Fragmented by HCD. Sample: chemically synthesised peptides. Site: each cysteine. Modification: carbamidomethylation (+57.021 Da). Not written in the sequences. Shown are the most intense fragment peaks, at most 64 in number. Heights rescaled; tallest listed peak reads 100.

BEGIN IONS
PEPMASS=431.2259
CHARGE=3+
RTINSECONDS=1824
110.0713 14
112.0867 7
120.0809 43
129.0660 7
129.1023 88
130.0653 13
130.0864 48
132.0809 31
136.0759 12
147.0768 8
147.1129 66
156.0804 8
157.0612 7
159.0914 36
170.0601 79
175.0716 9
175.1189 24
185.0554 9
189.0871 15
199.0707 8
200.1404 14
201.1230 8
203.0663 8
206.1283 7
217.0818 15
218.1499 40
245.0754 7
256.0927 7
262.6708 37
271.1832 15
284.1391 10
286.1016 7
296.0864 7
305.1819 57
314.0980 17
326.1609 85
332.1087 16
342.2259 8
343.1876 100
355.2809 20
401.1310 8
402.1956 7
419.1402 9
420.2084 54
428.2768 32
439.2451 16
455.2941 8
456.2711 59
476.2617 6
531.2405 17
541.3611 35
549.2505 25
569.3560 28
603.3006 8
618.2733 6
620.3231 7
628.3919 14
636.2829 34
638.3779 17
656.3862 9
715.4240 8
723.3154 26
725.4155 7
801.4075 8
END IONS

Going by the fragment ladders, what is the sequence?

Neutral mass 1290.656 Da (precursor m/z 431.2259, 3+).

y series, C-terminal residue first, counted from water plus a proton (19.018):
y1 147.1129: +128.0951 = K
y2 218.1499: +71.0370 = A
y3 305.1819: +87.0320 = S
y4 420.2084: +115.0265 = D
y5 549.2505: +129.0421 = E
y6 636.2829: +87.0324 = S
y7 723.3154: +87.0325 = S
How far from the last y ion to MH+? 568.35 = an unassigned stretch

b ions, from the N-terminus, starting at a proton (1.007):
b2 343.1876: +342.1803 = a mass that would fit R + W
b3 456.2711: +113.0835 = L/I
b4 569.3560: +113.0849 = L/I
b5 656.3862: +87.0302 = S

Partial sequence: {342.1803}LLSSEDSAK. I and L are not distinguished.

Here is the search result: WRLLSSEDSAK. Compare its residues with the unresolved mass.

- WR: calculated 342.180, observed 342.1803
Its calculated mass is 1290.657 Da, and the precursor gives 1290.656.

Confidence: very strong
Peak assignments: y1 (147.1129) | y2 (218.1499) | y3 (305.1819) | y4 (420.2084) | y5 (549.2505) | y6 (636.2829) | y7 (723.3154) | b2 (343.1876) | b3 (456.2711) | b4 (569.3560) | b5 (656.3862) | y1-H2O (129.1023) | y1-NH3 (130.0864) | y2-H2O (200.1404) | y2-NH3 (201.1230) | y4-H2O (402.1956) | y5-H2O (531.2405) | y6-H2O (618.2733) | b2-NH3 (326.1609) | b3-NH3 (439.2451) | b5-H2O (638.3779) | b6-H2O (725.4155) | a3 (428.2768) | a4 (541.3611) | a5 (628.3919) | int(SS-CO) (147.0768) | int(SS-H2O) (157.0612) | int(SS) (175.0716) | int(DS-H2O) (185.0554) | int(SE-CO) (189.0871) | int(SE-H2O) (199.0707) | int(DS) (203.0663) | int(SE) (217.0818) | int(ED) (245.0754) | int(SED-H2O) (314.0980) | int(SED) (332.1087) | int(SSED) (419.1402) | immonium R-NH3 (112.0867) | immonium W (159.0914)